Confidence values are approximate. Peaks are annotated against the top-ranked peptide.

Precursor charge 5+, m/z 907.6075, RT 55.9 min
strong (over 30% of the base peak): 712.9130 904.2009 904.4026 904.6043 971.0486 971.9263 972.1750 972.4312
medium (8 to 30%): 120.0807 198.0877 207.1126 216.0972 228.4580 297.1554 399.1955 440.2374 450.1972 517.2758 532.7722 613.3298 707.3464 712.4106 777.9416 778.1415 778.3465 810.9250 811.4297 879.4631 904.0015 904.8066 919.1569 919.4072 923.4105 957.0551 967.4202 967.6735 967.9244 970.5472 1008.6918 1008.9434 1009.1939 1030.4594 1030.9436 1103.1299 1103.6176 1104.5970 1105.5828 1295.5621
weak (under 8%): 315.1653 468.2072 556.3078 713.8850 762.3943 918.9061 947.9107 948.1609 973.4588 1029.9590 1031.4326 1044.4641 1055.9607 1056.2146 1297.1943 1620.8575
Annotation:
- 120.0807: Imm-F
- 198.0877: b2-H2O
- 216.0972: b2
- 297.1554: b3-H2O
- 315.1653: b3
- 532.7722: y8++
- 904.0015: p-H2O^5
- 904.2009: p-NH3^5
- 904.4026: p-NH3^5 M+1
- 904.6043: p-NH3^5 M+2
- 904.8066: p-NH3^5 M+3
- 1031.4326: b10-NH3
- 1044.4641: y26+++
- 1295.5621: y33+++
Proposed peptide: QSVTSFPDADAFHHQVHDDDLLSSSEEECKDRERPMYGR
Confidence: uncertain

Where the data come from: The origin of the sample is Homo sapiens. Sample conditions: strain: HEK-293T; material: nuclear extract; extract: mNeonGreen-Trap immunoprecipitation. Digestion of the proteins employed trypsin. Fragment spectra were generated by HCD and measured on Orbitrap Exploris 480.